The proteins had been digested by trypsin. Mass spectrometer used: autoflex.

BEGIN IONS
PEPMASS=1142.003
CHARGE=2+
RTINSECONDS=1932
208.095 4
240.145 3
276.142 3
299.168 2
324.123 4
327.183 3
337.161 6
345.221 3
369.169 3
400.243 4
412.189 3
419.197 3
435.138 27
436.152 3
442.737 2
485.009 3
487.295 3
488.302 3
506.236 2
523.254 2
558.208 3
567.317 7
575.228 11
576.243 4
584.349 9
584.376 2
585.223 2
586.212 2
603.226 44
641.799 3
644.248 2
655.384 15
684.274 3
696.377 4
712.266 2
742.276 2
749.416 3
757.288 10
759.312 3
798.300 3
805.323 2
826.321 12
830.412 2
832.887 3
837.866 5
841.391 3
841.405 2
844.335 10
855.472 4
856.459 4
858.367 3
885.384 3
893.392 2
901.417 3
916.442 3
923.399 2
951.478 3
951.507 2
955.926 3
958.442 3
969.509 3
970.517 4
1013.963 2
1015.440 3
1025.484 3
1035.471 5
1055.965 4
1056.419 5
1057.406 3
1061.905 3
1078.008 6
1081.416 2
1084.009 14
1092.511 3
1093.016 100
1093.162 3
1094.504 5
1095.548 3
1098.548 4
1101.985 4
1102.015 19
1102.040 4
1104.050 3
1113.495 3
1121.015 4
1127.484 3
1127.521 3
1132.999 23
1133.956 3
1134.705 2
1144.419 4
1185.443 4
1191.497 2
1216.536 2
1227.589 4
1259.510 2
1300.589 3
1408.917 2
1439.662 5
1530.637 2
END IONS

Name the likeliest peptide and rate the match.
#1 [Gln->pyro-Glu]-QRS[Phospho]PAPGSPDEEGGAEAPAAGIR 0.95

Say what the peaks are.
1093.016 p-H3PO4++, 603.226 b5, 435.138 b3, 1132.999 p-H2O++, 655.384 y7, 826.321 b8-H2O, 575.228 a5, 757.288 b7, 844.335 b8, 584.349 y6, 567.317 y6-NH3, 337.161 b3-H3PO4, 1056.419 b10, 1439.662 y15, 855.472 y9, 1227.589 y13, 970.517 y11 isotope, 1098.548 y12, 1185.443 b11, 885.384 b19-H3PO4++, 958.442 b10-H3PO4, 969.509 y11, 916.442 y20-NH3++, 345.221 y3, 240.145 a2, 487.295 y5, 585.223 b5-H2O, 1216.536 b12-H3PO4, 951.507 y11-H2O, 586.212 b5-NH3, 1530.637 b16-H3PO4

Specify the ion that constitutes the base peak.
The ion at m/z 1093.016 is p-H3PO4++, corresponding to the whole peptide after loss of phosphoric acid.

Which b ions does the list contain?
b3, b5, b7, b8, b10 and b11.

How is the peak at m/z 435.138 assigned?
mz=435.138; ion=b3; description=the first 3 residues (QRS), charge 1+